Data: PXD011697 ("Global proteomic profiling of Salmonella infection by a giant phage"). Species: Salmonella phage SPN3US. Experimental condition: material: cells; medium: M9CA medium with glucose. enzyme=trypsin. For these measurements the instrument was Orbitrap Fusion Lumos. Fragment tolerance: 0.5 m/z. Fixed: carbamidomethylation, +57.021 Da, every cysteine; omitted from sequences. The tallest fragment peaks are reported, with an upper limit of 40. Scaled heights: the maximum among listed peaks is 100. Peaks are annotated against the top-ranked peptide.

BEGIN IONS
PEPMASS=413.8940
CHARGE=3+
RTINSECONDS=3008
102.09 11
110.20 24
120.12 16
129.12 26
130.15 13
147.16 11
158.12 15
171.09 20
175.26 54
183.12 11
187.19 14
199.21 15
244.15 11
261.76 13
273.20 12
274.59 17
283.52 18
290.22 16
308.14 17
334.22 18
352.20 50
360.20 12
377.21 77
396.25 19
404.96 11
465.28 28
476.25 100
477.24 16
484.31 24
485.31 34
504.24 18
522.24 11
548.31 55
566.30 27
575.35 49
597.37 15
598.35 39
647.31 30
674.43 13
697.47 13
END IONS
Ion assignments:
imm. H: 110.20
y1-NH3: 158.12
y1: 175.26
a2: 187.19
y2-NH3: 273.20
y2: 290.22
b3-H2O: 334.22
b3: 352.20
y3-NH3: 360.20
y3: 377.21
b4: 465.28
y4: 476.25
y4 M+1: 477.24
b5: 566.30
y5: 575.35
y6: 674.43
Proposed peptide: (+26)-TSHITVVVSDR - probable
Theoretical neutral mass: 1238.6619 Da
Error: -1.4 ppm
Intensity explained: 53%
Bonds covered: 8 of 10
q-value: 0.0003